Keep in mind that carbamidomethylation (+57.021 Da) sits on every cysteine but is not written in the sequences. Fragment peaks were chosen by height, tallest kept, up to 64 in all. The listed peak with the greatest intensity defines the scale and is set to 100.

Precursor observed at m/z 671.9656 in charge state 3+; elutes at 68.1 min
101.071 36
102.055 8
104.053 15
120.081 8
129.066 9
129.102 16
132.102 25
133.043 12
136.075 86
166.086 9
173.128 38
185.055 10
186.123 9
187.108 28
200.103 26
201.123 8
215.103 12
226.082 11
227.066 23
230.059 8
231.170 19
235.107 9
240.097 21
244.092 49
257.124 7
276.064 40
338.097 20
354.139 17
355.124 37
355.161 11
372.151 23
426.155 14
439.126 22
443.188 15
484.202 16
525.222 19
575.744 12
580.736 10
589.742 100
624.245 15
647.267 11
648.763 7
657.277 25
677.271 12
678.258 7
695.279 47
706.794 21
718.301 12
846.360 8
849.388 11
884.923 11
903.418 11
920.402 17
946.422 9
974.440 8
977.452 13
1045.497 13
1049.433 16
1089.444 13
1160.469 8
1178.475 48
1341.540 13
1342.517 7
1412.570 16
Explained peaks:
132.102 → y1
231.170 → y2
276.064 → b2
439.126 → b3
624.245 → b5
695.279 → b6
1049.433 → b10
525.222 → b10²⁺
1178.475 → b11
589.742 → b11²⁺
1341.540 → b12
1412.570 → b13
706.794 → b13²⁺
677.271 → b6-H2O
678.258 → b6-NH3
1160.469 → b11-H2O
580.736 → b11-H2O²⁺
133.043 → a1
129.066 → internal-GA
186.123 → internal-GK
187.108 → internal-DV-CO
200.103 → internal-AQ
215.103 → internal-DV
235.107 → internal-YA
244.092 → internal-QD
257.124 → internal-QQ
355.161 → internal-PGAE
372.151 → internal-QQD
443.188 → internal-AQQD
484.202 → internal-PGAEE
647.267 → internal-PGAEEY
101.071 → Q immonium
102.055 → E immonium
136.075 → Y immonium
Best candidate: CDYGKAPGAEEYAQQDVL (almost certain)
PTMs: only the fixed ones; Theoretical neutral mass: 2012.8786 Da; Precursor mass error: -1.8 ppm; Cleavages seen: 10 of 17; Protein: 2',3'-cyclic-nucleotide 3'-phosphodiesterase (CNP, P09543); Location: 257-274; Organism: Homo sapiens

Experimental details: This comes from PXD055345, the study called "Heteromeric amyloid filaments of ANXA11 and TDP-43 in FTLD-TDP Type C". The sample was obtained from Homo sapiens. Recorded for this sample: material: prefrontal cortex, sarkosyl-insoluble filament extract; clinical group: FTLD-TDP type C; extract: sarkosyl-insoluble, chymotrypsin digest; fraction: 1. Proteolysis: chymotrypsin. Fragmentation by HCD; spectra measured on Q Exactive Plus.